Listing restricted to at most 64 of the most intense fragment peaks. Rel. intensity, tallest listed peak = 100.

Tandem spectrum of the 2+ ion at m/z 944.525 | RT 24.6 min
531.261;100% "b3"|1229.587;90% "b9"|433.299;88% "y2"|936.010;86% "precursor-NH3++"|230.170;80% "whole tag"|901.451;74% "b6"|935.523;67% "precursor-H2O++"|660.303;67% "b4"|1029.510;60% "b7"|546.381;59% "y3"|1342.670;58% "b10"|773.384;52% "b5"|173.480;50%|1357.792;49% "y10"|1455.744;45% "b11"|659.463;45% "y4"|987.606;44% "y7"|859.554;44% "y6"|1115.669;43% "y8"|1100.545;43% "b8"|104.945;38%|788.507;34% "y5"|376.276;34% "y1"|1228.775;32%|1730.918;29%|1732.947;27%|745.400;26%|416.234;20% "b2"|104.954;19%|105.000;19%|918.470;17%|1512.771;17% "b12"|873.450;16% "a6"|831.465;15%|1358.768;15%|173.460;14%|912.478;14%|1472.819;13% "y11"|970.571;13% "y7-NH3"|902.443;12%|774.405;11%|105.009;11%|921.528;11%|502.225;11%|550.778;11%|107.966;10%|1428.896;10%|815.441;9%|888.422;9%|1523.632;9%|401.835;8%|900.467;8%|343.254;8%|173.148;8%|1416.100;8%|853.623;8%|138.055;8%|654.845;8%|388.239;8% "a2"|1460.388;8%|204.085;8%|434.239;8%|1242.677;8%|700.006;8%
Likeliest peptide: (tmt)-GEDELQQAEILGK(tmt) [0.99]
Molecular formula: C76[13C]8H140N18[15N]2O28; Theoretical neutral mass: 1887.0355 Da; Explained intensity: 72%; Bond coverage: 11 of 12; Neutral mass: 1887.035 Da; Peptide ends: one end was not made by the enzyme

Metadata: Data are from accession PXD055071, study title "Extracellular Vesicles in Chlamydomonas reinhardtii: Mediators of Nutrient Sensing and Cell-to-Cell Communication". The material is from Chlamydomonas reinhardtii. Conditions of this sample: material: extracellular vesicles from culture medium. The protein sample was treated with trypsin for digestion. MS/MS on Orbitrap Fusion, fragmentation by HCD.